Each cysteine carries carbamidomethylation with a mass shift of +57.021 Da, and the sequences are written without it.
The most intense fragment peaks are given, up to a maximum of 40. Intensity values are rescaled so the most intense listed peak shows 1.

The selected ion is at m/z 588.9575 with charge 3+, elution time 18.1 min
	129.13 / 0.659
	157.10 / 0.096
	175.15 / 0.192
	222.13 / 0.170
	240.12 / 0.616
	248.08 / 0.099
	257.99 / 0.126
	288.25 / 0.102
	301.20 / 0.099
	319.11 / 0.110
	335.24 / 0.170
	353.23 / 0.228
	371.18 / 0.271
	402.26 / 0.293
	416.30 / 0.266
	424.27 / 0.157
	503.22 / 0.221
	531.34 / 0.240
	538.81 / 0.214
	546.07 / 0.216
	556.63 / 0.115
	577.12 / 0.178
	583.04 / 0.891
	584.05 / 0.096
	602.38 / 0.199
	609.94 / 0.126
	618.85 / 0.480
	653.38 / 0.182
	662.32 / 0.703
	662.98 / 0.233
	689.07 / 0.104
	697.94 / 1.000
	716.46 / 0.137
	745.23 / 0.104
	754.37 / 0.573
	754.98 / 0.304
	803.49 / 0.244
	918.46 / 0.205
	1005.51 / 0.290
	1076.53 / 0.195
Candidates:
1. EKLASCASDSNADKIR: high, 99%
Mods: only the fixed ones | Molecular formula: C70H121N23O28S | Calculated mass: 1763.8472 Da | Error: +2.0 ppm | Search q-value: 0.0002 | Order taken from the database: none
Interpreted peaks:
- y13++, 697.94
- parent-H2O+++, 583.04
- y12++, 662.32
- b2-H2O, 240.12
- y14++, 754.37
- y11++, 618.85
- y7++, 402.26
- y9, 1005.51
- b3, 371.18
- y3, 416.30
- y7, 803.49
- y4, 531.34
- b3-H2O, 353.23
- y9++, 503.22
- y15+++, 546.07
- y10++, 538.81
- y8, 918.46
- y5, 602.38
- y10, 1076.53
- y1, 175.15
- y12-H2O++, 653.38
- b4++, 222.13
- b4-H2O or b8++, 424.27
- y6, 716.46
- y11-H2O++, 609.94
- y2, 288.25
- y1-H2O, 157.10

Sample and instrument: Species in the dataset: Rhizobium sp. Leaf68 and Sphingomonas sp. Leaf257. Protein digestion was performed with trypsin. Mass spectrometer: Orbitrap Fusion. Fragmentation method: HCD. Fragment m/z values are accurate only to about 0.5.